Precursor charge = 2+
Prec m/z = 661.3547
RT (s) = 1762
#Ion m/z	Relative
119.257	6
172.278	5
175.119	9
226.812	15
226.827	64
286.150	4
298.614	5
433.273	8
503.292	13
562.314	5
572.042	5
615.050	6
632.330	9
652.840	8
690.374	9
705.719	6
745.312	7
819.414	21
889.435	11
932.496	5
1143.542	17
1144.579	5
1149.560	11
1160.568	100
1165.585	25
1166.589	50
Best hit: (+304.21)-QQEELSQR - almost certain
PTMs: a TMTpro tag on the N-terminus; Monoisotopic mass: 1320.6958 Da; Precursor mass error: -0.7 ppm; Backbone bonds with an ion: 5 of 7; Protein: DNA recombination protein rmuC (Bd0545, Q6MQC9); Residues: 71-78; Species: Bdellovibrio bacteriovorus; Neutral mass: 1320.695 Da; Order not fixed by the main ion series: Q2-E3, S6-Q7
Interpreted peaks: 175.119 (y1 +R), 503.292 (y4 +LSQ), 632.330 (y5 +E), 889.435 (y7 +QE), 433.273 (b1 +(+304.21)-Q), 690.374 (b3 +QE), 819.414 (b4 +E), 932.496 (b5 +L), 286.150 (y2-NH3), 652.840 (p-NH3^2+)

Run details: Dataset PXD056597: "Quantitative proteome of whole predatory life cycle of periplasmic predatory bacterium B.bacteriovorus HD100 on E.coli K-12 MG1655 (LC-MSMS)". The sample derives from Bdellovibrio bacteriovorus HD100. Recorded for this sample: strain: HD100 and K-12 MG1655; material: cell pellet; genotype: wild type; medium: Ca/HEPES buffer. The protein sample was treated with trypsin for digestion. Measured on Orbitrap Fusion Lumos.